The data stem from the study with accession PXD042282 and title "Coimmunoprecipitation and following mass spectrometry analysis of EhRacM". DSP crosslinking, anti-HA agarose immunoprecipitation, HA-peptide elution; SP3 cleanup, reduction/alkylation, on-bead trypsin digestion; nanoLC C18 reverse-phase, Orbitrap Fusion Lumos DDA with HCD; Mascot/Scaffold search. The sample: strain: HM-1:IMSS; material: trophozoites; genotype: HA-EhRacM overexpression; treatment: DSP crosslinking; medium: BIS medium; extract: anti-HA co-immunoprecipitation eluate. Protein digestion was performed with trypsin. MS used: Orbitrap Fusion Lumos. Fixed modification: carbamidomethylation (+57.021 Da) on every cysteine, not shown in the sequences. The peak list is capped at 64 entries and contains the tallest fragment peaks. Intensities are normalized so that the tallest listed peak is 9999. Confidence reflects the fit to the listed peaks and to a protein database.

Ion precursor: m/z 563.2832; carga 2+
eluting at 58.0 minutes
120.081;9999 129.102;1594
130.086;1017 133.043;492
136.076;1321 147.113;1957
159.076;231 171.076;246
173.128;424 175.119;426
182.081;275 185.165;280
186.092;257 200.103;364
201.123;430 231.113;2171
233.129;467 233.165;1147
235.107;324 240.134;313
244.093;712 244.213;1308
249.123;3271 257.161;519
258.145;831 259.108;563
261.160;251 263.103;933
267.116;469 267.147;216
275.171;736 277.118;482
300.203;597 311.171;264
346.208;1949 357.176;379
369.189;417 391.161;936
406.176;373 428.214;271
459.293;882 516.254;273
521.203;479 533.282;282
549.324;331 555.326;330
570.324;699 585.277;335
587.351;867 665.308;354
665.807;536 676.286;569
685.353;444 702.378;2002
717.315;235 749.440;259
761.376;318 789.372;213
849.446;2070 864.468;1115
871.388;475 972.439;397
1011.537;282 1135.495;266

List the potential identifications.
1) EFFDQIAQK	99%

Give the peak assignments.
{"immonium F": 120.081, "y1-H2O": 129.102, "y1-NH3": 130.086, "y1": 147.113, "internal AQ": 200.103, "internal FD-CO": 235.107, "internal DQ": 244.093, "a2": 249.123, "y2-H2O": 257.161, "y2-NH3": 258.145, "b2-H2O": 259.108, "internal FD": 263.103, "y2": 275.171, "b2": 277.118, "y3": 346.208, "internal DQI": 357.176, "internal FDQ": 391.161, "b3-H2O": 406.176, "internal DQIA": 428.214, "y4": 459.293, "b4-H2O": 521.203, "y5-NH3": 570.324, "y5": 587.351, "y6-NH3": 685.353, "y6": 702.378, "y7": 849.446}

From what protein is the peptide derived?
Alcohol dehydrogenase, putative (EHI_088020, C4M6R1), residues 349 to 357 (not unique: other genes encoding it, 1).

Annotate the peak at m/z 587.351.
Peak at m/z 587.351, assigned y5: the last 5 residues (QIAQK), charge 1+.

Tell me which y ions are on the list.
y1, y2, y3, y4, y5, y6 and y7.

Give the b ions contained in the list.
b2.